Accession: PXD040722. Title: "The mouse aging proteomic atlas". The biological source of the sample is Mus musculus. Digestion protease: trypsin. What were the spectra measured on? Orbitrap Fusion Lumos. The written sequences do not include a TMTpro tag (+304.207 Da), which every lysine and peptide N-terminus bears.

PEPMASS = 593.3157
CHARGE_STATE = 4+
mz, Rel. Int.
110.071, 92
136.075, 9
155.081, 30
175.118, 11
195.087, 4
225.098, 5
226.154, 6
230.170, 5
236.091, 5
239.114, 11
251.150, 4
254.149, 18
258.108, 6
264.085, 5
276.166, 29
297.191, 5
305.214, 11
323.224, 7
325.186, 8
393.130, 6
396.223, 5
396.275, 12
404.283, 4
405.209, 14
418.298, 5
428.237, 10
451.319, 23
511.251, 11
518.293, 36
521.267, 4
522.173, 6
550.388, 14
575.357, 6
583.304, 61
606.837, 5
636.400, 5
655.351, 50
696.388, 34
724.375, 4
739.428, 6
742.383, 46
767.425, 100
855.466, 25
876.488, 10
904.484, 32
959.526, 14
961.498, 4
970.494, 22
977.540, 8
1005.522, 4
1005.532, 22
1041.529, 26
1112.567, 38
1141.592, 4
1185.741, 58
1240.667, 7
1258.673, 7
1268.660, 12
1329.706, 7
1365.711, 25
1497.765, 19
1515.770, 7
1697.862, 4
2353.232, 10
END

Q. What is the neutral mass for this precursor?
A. M = (m/z − 1.00728) × 4 = 2369.234 Da.

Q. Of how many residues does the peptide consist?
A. Number of residues: 19.

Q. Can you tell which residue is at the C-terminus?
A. It is arginine (R).

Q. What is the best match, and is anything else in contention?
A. YDIAHTPGVAADLSHIETR (firm, 99%)

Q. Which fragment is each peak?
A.
b4	767.425
imm H	110.071
b2	583.304
y5	655.351
y6	742.383
y10	1112.567
y4	518.293
b3	696.388
b5	904.484
int PG	155.081
y2	276.166
y9	1041.529
y13	1365.711
y7	855.466
b6	1005.532
y8	970.494
b12-18	1497.765
int PGV	254.149
y3	405.209
y12	1268.660
intact tag	305.214
int HT	239.114
int PGVAAD	511.251
y1	175.118
y7^2	428.237
a5	876.488
imm Y	136.075
int PGVA	325.186
a6	977.540
b9-18	1240.667
b9	1258.673
b10	1329.706
b12	1515.770
int AAD	258.108
a4	739.428
int SH	225.098
int PGVAA	396.223
y6-18	724.375
int HI	251.150
y9^2	521.267
b8-18	1141.592

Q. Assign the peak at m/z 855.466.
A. That's y7 at m/z 855.466, in other words the last 7 residues (LSHIETR), charge 1+.

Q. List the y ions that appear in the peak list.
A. y1, y2, y3, y4, y5, y6, y7, y8, y9, y10, y12 and y13.